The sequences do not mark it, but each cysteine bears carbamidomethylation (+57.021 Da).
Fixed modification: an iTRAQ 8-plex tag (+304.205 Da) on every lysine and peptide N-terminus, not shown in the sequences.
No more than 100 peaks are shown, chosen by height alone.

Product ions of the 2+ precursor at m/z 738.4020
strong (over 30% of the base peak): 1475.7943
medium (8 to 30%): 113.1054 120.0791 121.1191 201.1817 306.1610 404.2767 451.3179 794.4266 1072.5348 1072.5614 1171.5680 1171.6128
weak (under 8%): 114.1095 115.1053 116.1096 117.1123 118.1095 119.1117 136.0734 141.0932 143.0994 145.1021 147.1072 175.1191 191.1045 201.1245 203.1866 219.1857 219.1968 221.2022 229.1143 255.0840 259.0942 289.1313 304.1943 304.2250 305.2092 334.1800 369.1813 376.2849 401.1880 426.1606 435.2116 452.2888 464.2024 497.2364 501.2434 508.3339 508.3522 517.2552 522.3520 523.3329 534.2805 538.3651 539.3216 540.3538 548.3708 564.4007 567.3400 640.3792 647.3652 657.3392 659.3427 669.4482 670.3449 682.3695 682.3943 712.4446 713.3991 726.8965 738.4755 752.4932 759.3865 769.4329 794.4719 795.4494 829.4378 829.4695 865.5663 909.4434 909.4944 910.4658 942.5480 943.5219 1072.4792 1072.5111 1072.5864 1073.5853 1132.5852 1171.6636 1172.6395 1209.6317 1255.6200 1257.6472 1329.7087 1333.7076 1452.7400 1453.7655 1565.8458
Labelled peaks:
ion	m/z
y1	175.1191
y2	306.1610
y4	534.2805
y5	647.3652
y6	794.4266
y7	909.4434
y8	1072.5111
b1	404.2767
b2	567.3400
b3	682.3695
b4	829.4378
y2-NH3	289.1313
a1	376.2849
immonium Y	136.0734
reporter	113.1054
reporter	114.1095
reporter	115.1053
reporter	116.1096
reporter	117.1123
reporter	118.1095
reporter	119.1117
reporter	121.1191
Putative peptide: VYDFIVEMR
How sure: 99%
PTMs: only the fixed ones
Chemical formula: C61[13C]7H106N15[15N]O18S
Precursor mass error: +6.6 ppm
Bond coverage: 7 of 8
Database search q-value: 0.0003
Source protein: Glutathione S-transferase (Ahy_A07g036946, A0A445CHF7)
Position in protein: 205-213
Organism: Arachis hypogaea
Order taken from the database: V6-E7

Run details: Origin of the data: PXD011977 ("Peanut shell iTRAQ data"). The sample material stems from Arachis hypogaea. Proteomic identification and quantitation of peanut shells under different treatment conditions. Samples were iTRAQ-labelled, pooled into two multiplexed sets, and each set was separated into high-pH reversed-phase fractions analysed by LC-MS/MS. Recorded for this sample: run type: fraction series; material: shell; extract: high-pH reversed-phase peptide fraction; itraq channels: mixed treatment conditions. Protease: trypsin. Instrument for these spectra: TripleTOF 5600.